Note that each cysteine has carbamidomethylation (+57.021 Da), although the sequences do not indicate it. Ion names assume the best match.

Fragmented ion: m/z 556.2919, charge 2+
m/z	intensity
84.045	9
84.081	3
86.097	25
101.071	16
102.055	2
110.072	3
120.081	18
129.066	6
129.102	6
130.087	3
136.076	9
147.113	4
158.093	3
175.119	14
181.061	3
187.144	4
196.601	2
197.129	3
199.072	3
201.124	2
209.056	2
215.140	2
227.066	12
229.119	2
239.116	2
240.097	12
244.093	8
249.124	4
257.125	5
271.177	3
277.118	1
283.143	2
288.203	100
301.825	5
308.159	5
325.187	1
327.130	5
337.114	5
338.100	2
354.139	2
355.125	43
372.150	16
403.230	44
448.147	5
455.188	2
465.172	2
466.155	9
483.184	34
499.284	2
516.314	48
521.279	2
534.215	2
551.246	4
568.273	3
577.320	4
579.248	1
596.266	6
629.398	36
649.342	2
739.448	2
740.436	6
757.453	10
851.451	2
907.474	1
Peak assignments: 288.203 y2+, 516.314 y4+, 403.230 y3+, 355.125 b3+, 629.398 y5+, 483.184 b4+, 86.097 imm L/I, 372.150 internal DQQ, 101.071 imm Q, 175.119 y1+, 227.066 b2+, 757.453 y6+, 466.155 b4-NH3+, 84.045 a1+, 244.093 internal DQ, 740.436 y6-NH3+, 596.266 b5+, 257.125 internal QQ, 327.130 a3+, 337.114 b3-H2O+, 271.177 y2-NH3+, 568.273 a5+, 199.072 a2+, 158.093 y1-NH3+, 201.124 internal ID-CO, 229.119 internal ID, 739.448 y6-H2O+, 499.284 y4-NH3+, 338.100 b3-NH3+, 465.172 b4-H2O+, 455.188 a4+, 209.056 b2-H2O+
Rank 1: (pyro)-QDQQIIDLR, very strong
Calculated monoisotopic mass: 1110.5669 Da; Error: +2.1 ppm; Cleavages seen: 7 of 8; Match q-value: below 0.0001; Taxon: Sordaria macrospora; Precursor neutral mass: 1110.569 Da; Order taken from the database: Q1-D2

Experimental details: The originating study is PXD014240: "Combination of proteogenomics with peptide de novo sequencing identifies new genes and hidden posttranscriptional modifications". Sample origin: Sordaria macrospora. The sample: strain: R19027 (wild type); genotype: wild type; genome: PRJNA391581; material: mycelium; time: 7 days; medium: BMM liquid medium; method: trypsin digestion, pH 8. The enzyme used for digestion was trypsin.